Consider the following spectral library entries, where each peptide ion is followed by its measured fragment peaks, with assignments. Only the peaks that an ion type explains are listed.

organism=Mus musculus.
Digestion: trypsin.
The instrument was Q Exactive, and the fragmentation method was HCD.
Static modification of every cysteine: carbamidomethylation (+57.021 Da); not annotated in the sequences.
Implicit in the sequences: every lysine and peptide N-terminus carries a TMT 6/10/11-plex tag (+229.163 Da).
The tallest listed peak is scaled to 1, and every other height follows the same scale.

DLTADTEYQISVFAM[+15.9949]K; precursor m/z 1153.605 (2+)
1. 1449.706 | 0.05 b11-NH3
2. 1379.686 | 0.04 b10
3. 1267.727 | 0.04 y9-CH4SO
4. 1267.603 | 0.11 b9 13C
5. 1266.603 | 0.10 b9
6. 1139.549 | 0.07 b8 13C
7. 1138.547 | 0.07 b8
8. 1121.604 | 0.07 prec-CH4SO++
9. 1104.660 | 0.03 y8-CH4SO
10. 976.600 | 0.08 y7-CH4SO
11. 975.483 | 0.23 b7
12. 957.477 | 0.06 b7-H2O
13. 927.513 | 0.06 y6
14. 863.517 | 0.28 y6-CH4SO
15. 846.439 | 0.10 b6
16. 828.429 | 0.04 b6-H2O
17. 776.485 | 0.09 y5-CH4SO
18. 745.392 | 0.66 b5
19. 741.417 | 0.04 y4
20. 727.380 | 0.04 b5-H2O
21. 677.418 | 0.35 y4-CH4SO
22. 630.365 | 0.18 b4
23. 612.354 | 0.04 b4-H2O
24. 602.370 | 0.05 a4
25. 559.329 | 0.30 b3
26. 541.319 | 0.08 b3-H2O
27. 530.350 | 0.30 y3-CH4SO
28. 523.310 | 0.03 y2
29. 459.312 | 0.42 y2-CH4SO
30. 458.281 | 0.36 b2
31. 430.286 | 0.21 a2
32. 376.275 | 0.54 y1
33. 345.197 | 1.00 b1
34. 292.129 | 0.09 int(YQ)
35. 230.170 | 0.88 intact tag
36. 136.076 | 0.22 immonium Y
37. 120.081 | 0.14 immonium F
38. 102.055 | 0.04 immonium E
Est. probability: 99%